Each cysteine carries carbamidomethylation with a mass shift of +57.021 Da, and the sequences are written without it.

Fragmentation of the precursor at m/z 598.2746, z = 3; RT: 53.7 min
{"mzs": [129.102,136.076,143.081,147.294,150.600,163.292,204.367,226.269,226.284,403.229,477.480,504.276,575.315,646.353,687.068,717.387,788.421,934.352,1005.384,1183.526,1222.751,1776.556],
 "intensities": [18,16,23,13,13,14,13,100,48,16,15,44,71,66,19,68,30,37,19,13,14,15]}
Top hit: FGGNQADDEAAAAATAGGAK
Certainty: 0.90
Other contenders: nothing close
Modifications: none
Elemental formula: C73H113N23O30
Monoisotopic mass: 1791.8024 Da
Explained intensity: 57%
Protein: methionine--tRNA ligase (CHLRE_02g087950v5, A0A2K3E124)
Taxon: Chlamydomonas reinhardtii
Precursor neutral mass: 1791.802 Da
Residues whose order the peaks leave open: F1-E9, A16-K20
Peak assignments: 129.102 y1-H2O+; 143.081 int. AA; 403.229 y5+; 504.276 y6+; 575.315 y7+; 646.353 y8+; 717.387 y9+; 788.421 y10+; 934.352 b9+; 1005.384 b10+

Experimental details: Organisms in this study: Synechocystis sp. PCC 6803 and Chlamydomonas reinhardtii. Experimental condition: extract: co-immunoprecipitation eluate, in-gel trypsin digest. Digestion enzyme: trypsin. The technique used to fragment the peptides was HCD.